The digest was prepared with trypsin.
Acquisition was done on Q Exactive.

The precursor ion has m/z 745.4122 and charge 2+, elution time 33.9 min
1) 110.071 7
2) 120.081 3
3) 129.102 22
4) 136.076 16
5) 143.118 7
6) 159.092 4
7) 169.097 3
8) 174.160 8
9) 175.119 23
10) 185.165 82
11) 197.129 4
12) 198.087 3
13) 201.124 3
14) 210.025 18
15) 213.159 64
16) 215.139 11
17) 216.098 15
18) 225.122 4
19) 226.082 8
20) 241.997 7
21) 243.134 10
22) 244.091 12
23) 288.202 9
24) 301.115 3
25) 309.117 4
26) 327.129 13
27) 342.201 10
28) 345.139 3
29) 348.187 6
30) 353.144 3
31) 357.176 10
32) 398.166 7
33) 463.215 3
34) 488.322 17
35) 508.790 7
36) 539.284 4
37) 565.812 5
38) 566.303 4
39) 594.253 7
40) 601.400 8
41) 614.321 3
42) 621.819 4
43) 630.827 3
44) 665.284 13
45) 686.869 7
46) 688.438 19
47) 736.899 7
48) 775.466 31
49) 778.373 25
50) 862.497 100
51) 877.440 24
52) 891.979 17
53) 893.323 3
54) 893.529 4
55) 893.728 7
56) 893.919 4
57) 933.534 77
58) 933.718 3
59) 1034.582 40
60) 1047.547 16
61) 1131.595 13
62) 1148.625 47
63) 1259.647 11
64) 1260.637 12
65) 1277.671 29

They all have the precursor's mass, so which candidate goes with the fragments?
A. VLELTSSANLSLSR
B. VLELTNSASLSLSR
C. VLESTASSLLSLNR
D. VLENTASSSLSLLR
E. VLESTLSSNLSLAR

Final answer: D, VLENTASSSLSLLR. b and y ions matched: 5 for A, 5 for B, 5 for C, 13 for D and 6 for E.

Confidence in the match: 0.99
Peak labels: 175.119 is y1, 288.202 is y2, 488.322 is y4, 601.400 is y5, 688.438 is y6, 775.466 is y7, 862.497 is y8, 933.534 is y9, 1034.582 is y10, 1148.625 is y11, 1277.671 is y12, 213.159 is b2, 342.201 is b3, 508.790 is y10-18(2+), 1131.595 is y11-17, 565.812 is y11-18(2+), 566.303 is y11-17(2+), 1259.647 is y12-18, 1260.637 is y12-17, 630.827 is y12-17(2+), 686.869 is y13-18(2+), 539.284 is b5-18, 185.165 is a2, 736.899 is parent-17(2+), 198.087 is int(NT-18), 201.124 is int(SL), 215.139 is int(LE-28), 216.098 is int(NT), 225.122 is int(LE-18), 226.082 is int(EN-18), 243.134 is int(LE), 244.091 is int(EN), 327.129 is int(ENT-18), 345.139 is int(ENT), 357.176 is int(LEN)